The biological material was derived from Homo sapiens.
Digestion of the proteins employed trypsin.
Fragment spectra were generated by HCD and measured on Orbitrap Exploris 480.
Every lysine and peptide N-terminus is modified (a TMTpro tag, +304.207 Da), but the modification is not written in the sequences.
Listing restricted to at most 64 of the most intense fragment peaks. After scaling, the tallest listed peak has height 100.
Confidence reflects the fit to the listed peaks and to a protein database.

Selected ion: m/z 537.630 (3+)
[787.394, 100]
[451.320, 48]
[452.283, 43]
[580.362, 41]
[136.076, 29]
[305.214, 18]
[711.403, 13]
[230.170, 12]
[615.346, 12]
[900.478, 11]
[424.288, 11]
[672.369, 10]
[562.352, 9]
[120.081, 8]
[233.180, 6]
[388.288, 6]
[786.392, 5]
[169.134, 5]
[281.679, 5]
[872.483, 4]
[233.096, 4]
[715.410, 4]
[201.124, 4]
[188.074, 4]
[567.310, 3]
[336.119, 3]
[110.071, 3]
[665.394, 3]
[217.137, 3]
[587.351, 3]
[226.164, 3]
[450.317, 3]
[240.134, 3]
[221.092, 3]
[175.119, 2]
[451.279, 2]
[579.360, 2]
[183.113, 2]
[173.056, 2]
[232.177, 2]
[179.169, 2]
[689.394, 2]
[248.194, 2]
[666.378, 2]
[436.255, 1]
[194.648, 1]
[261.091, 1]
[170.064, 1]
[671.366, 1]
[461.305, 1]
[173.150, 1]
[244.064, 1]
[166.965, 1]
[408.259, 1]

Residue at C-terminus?
That is lysine (K).

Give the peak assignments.
  451.320 y1
  226.164 y1^2
  580.362 y2
  711.403 y3
  452.283 b1
  615.346 b2
  672.369 b3
  787.394 b4
  900.478 b5
  562.352 y2-H2O
  281.679 y2-H2O^2
  424.288 a1
  587.351 a2
  872.483 a5
  173.056 GD internal
  221.092 YG internal
  233.096 ME-CO internal
  261.091 ME internal
  336.119 YGD internal
  120.081 immonium F
  136.076 immonium Y
  305.214 whole tag

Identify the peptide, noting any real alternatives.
{"FYGDLMEK": "high"}

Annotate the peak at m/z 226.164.
Identity of m/z 226.164: y1^2 - the last residue (K), charge 2+.

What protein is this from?
Probable ATP-dependent RNA helicase DDX23 (DDX23, Q9BUQ8), residues 319 to 326.

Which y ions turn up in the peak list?
y1, y2 and y3.